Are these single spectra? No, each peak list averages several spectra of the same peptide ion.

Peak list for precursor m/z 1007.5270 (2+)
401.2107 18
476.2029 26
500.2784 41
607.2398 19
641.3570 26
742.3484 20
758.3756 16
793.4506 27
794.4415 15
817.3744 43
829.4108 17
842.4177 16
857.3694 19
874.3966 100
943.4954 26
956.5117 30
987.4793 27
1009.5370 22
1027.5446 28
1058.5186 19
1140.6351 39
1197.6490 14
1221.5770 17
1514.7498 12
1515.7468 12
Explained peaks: y4+ at 476.20, y5+ at 607.24, y7+ at 817.37, y8+ at 874.40, y9+ at 987.48, y10+ at 1058.52, y11+ at 1221.58, y14+ at 1514.75, b5+ at 500.28, b8+ at 793.45, b9+ at 956.51, b10+ at 1027.54, b11+ at 1140.64, b12+ at 1197.65, y8-NH3+ at 857.37, b10-H2O+ at 1009.54, int(VPGF) at 401.21, int(PPVYAI) at 641.36, b8+ isotope at 794.44, y14+ isotope at 1515.75
Potential peptides:
1. VVPGFPPVYAIGPLMSQQN, highly likely
Chemical formula: C94H144N22O25S
Matched intensity: 85%
Bonds covered: 8 of 18
Order taken from the database: V1-F5, P6-V8, P13-L14, S16-N19

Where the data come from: Material from Zea mays was analysed. The peptide ions were fragmented by CID.